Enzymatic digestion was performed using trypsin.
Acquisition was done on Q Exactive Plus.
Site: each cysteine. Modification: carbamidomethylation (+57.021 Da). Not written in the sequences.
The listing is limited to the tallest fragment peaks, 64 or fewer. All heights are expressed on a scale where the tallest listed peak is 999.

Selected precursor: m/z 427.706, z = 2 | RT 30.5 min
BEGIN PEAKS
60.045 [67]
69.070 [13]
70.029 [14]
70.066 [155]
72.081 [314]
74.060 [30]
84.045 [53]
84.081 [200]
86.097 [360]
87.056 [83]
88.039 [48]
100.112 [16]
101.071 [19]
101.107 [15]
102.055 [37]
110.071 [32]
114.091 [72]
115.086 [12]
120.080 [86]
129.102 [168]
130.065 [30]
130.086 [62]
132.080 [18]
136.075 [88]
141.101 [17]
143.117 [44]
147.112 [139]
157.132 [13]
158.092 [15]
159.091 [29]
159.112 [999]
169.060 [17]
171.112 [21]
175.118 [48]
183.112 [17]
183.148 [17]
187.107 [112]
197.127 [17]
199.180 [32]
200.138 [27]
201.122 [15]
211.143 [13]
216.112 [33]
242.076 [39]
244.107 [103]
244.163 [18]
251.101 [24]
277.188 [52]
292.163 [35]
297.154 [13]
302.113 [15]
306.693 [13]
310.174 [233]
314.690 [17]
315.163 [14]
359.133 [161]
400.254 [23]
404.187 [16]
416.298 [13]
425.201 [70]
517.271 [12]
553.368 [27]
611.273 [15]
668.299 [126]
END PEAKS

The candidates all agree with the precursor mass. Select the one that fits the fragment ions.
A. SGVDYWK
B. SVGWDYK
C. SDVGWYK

The answer is SVGWDYK, option B.

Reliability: almost certain
Matched peaks: 147.11 = y1; 310.17 = y2; 425.20 = y3; 611.27 = y4; 668.30 = y5; 187.11 = b2; 129.10 = y1-18; 130.09 = y1-17; 292.16 = y2-18; 60.05 = a1; 159.11 = a2; 216.11 = internal-GW-28; 244.11 = internal-GW; 302.11 = internal-WD; 359.13 = internal-GWD; 72.08 = Imm-V; 84.08 = Imm-K-17; 88.04 = Imm-D; 101.11 = Imm-K; 136.08 = Imm-Y; 159.09 = Imm-W